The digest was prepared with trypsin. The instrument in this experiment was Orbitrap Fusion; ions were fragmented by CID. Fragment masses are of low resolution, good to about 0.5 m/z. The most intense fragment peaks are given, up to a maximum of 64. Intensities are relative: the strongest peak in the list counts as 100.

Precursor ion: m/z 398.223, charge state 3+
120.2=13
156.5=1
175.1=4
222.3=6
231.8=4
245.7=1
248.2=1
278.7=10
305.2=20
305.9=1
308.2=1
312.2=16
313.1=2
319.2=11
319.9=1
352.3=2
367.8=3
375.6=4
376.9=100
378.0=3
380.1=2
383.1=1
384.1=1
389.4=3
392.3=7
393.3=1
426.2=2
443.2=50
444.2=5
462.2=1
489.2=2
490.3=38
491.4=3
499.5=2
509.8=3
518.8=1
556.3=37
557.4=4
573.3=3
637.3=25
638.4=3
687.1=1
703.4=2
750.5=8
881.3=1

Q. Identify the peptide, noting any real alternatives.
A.
#1 [TMT6plex]-M[Oxidation]LFLMHR | confident

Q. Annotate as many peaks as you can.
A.
  443.2 y3+
  490.3 b2+
  556.3 y4+
  637.3 b3+
  312.2 y2+
  120.2 Imm-F
  319.2 b3++
  278.7 y4++
  750.5 b4+
  392.3 precursor-H2O+++
  222.3 y3++
  444.2 y3+ iso1
  557.4 y4+ iso1
  175.1 y1+
  375.6 b4++
  491.4 b2+ iso1
  509.8 b6++
  638.4 b3+ iso1
  352.3 y5++

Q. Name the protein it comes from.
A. cysteine--tRNA ligase (PAPYR_3991, A0ABQ8UL42), residues 319 to 325.

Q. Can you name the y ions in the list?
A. y1, y2, y3, y4 and y5.

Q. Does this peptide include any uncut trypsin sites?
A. None present.